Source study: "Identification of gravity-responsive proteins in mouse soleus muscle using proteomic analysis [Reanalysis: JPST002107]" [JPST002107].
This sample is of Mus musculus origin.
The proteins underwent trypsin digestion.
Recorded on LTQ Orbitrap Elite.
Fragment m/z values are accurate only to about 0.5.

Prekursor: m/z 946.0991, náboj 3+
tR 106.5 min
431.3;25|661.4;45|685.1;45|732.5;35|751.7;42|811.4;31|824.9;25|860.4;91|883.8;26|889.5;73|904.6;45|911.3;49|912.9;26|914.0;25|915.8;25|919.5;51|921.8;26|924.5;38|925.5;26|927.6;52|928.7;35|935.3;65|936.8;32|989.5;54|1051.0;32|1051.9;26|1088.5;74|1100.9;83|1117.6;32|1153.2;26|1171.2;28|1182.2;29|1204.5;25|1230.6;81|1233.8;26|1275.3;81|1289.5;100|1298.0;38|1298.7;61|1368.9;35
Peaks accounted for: 431.3 (y4), 661.4 (y6), 732.5 (y7), 860.4 (y8), 989.5 (y9), 1117.6 (y11), 927.6 (y17++), 1051.0 (y19++), 1100.9 (y20++), 1182.2 (y21++), 1298.0 (y23++), 751.7 (b12++), 824.9 (b13++), 924.5 (b16++), 1088.5 (b19++), 1153.2 (b20++)
First choice: [+57.0215]-AIMTYVSC[+57.0215]FYHAFAGAEQAETAANR - toss-up; or AIM[+57.0215]TYVSC[+57.0215]FYHAFAGAEQAETAANR - long shot
These differ only in where the modification sits.
Measured neutral mass: 2835.275 Da